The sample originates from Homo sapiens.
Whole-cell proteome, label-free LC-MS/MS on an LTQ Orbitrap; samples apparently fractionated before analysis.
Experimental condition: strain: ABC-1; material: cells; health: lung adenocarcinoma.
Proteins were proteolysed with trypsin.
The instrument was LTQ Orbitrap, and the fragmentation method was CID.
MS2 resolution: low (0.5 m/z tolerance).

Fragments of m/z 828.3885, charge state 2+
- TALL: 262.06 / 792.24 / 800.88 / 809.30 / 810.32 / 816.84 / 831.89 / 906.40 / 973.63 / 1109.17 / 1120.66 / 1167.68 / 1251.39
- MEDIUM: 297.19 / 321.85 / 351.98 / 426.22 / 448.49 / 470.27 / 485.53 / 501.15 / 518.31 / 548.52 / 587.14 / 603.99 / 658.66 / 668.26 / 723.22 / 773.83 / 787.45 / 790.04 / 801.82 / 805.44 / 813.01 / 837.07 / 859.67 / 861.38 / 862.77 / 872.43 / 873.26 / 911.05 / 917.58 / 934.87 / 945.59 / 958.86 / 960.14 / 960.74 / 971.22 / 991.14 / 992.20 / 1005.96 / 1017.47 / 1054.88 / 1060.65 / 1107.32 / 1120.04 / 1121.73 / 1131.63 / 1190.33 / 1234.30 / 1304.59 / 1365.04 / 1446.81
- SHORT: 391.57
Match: FGSIMDVTEEVWDK (0.50); else FGSLMDVTEEVWDK (0.50)
The sequence fits with Ile and with Leu.
Precursor neutral mass: 1654.762 Da
Peak identities, taking the likeliest candidate:
| m/z | ion |
|---|---|
| 262.06 | y2 |
| 518.31 | b5-H2O |
| 787.45 | y6-H2O |
| 805.44 | y6 |
| 906.40 | y7 |
| 1120.66 | y9 |
| 1121.73 | y9 isotope |
| 1251.39 | y10 |